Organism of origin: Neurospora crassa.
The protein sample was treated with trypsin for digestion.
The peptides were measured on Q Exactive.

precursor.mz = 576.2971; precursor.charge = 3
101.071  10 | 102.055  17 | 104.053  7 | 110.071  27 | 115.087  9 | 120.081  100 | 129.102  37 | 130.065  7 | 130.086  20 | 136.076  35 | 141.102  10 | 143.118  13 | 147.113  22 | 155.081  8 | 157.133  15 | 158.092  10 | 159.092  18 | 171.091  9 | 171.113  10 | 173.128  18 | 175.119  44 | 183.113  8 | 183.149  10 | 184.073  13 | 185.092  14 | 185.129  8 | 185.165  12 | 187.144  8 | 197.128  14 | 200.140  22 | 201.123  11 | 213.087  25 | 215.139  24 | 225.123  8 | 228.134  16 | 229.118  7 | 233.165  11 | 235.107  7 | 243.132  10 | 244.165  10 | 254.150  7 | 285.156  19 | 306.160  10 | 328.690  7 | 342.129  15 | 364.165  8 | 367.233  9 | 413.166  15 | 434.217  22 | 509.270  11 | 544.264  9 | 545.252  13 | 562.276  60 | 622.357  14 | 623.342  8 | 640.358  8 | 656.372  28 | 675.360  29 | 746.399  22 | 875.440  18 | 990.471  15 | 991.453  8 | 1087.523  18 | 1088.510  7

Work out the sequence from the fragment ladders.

The precursor at m/z 576.2971, charge 3+, has a neutral mass of 1725.869 Da.

We read the y series from the C-terminus, starting from water plus a proton (19.018):
y1 175.119: +156.101 = R
y2 306.160: +131.041 = M
y3 434.217: +128.057 = Q
y4 562.276: +128.059 = Q
y5 675.360: +113.084 = L/I
y6 746.399: +71.039 = A
y7 875.440: +129.041 = E
y8 990.471: +115.031 = D
y9 1087.523: +97.052 = P
Gap between the last y ion and the whole peptide (MH+): 639.35 = a gap (residues unknown)

So far the sequence reads [639.35 Da]PDEALQQMR, with masses in place of the unread parts. L stands for leucine or isoleucine, which have the same mass.

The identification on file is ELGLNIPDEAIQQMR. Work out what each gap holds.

639.35: ELGLNI, 639.359 by calculation
Calculated mass 1725.872 Da; observed 1725.869 Da.

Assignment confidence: 99%
Interpreted peaks:
101.071	imm. Q
102.055	a1
104.053	imm. M
158.092	y1-NH3
175.119	y1
215.139	a2
225.123	b2-H2O
243.132	b2
285.156	internal GLN
306.160	y2
342.129	internal PDE
413.166	internal PDEA
434.217	y3
509.270	b5-H2O
544.264	y9(2+)
545.252	y4-NH3
562.276	y4
622.357	b6-H2O
623.342	b6-NH3
675.360	y5
746.399	y6
875.440	y7
990.471	y8
1087.523	y9